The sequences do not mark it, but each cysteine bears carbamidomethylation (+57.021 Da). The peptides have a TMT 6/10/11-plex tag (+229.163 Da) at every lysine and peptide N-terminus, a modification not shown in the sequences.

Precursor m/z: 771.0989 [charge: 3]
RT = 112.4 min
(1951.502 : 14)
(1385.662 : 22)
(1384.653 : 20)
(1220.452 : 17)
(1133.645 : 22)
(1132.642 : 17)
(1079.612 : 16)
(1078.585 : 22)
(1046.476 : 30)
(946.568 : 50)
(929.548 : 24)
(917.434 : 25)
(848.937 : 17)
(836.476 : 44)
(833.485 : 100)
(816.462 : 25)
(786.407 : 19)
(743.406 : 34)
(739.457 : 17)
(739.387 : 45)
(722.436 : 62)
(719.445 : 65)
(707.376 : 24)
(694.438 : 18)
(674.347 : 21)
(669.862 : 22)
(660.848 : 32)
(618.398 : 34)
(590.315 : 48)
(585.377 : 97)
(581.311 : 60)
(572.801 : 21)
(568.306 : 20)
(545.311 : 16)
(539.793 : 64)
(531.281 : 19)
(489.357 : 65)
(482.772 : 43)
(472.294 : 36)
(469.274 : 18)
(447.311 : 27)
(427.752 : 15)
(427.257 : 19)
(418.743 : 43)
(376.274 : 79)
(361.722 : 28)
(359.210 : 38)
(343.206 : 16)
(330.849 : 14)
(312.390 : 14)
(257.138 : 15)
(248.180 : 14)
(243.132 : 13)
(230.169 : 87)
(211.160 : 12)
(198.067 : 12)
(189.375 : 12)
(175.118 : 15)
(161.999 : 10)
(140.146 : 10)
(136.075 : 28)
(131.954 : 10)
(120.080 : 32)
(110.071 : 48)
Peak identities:
mz,ion
376.274,y1 +K
489.357,y2 +L
618.398,y3 +E
719.445,y4 +T
833.485,y5 +N
946.568,y6 +L
1132.642,y7 +W
359.210,b1 +E
472.294,b2 +L
585.377,b3 +L
722.436,b4 +H
361.722,b4++
836.476,b5 +N
418.743,b5++
482.772,b6++ +Q
1078.585,b7 +N
539.793,b7++
590.315,b8++ +T
816.462,y5-NH3
929.548,y6-NH3
531.281,b7-NH3++
581.311,b8-H2O++
674.347,b9-H2O++
694.438,a4
243.132,int(EL)
110.071,immonium H
230.169,intact tag
1133.645,y7 13C
Best candidate: ELLHNQNTWLNTELK
Estimated probability: 99%
Elemental formula: C98[13C]8H169N25[15N]2O30 | Calculated monoisotopic mass: 2310.2738 Da | Precursor mass error: +0.5 ppm | Intensity explained: 64% | Cleavages seen: 14 of 14 | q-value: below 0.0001 | Protein match: Nucleoprotein TPR (TPR, A0ABI7WAT2) | Taxon: Felis catus | Order taken from the database: none

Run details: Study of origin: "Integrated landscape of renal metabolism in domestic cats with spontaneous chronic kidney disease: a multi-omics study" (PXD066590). The sample under study is from Felis catus. Conditions of this sample: material: kidney cortex. The digesting enzyme was trypsin. Recorded on Orbitrap Fusion Lumos.